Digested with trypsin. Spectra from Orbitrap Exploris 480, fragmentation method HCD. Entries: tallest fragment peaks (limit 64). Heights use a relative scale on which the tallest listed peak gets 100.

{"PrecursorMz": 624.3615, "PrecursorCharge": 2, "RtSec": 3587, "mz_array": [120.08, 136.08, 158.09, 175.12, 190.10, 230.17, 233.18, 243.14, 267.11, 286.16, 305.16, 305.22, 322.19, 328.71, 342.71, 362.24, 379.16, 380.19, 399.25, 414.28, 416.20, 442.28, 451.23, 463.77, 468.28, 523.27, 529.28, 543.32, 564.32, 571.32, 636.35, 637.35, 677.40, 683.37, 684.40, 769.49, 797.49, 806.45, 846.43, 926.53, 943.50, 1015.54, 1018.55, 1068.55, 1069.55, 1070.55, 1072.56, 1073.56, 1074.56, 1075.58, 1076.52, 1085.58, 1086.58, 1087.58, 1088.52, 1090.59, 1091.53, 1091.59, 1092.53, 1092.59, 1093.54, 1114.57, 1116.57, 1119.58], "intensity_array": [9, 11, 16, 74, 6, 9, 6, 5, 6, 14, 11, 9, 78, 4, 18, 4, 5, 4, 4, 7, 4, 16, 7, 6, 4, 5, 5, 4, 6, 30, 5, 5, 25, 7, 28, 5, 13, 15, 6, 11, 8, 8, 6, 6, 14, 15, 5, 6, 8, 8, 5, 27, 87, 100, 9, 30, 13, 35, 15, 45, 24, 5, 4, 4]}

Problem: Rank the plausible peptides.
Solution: [TMTpro]-HELIEFR
Posterior probability: 0.99
Runners-up: none

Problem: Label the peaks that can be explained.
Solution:
  175.12 y1
  322.19 y2
  451.23 y3
  564.32 y4
  677.40 y5
  806.45 y6
  442.28 b1
  571.32 b2
  684.40 b3
  797.49 b4
  399.25 b4++
  926.53 b5
  463.77 b5++
  158.09 y1-NH3
  305.16 y2-NH3
  414.28 a1
  543.32 a2
  769.49 a4
  120.08 immonium F
  305.22 intact tag

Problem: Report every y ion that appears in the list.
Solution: y1, y2, y3, y4, y5 and y6.

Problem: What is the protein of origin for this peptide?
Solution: Clathrin heavy chain 1 (Cltc, Q68FD5), residues 1502 to 1508 (other genes whose proteins hold it: 1).

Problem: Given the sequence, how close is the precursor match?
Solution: Expected m/z 624.3570; deviation +7.2 ppm.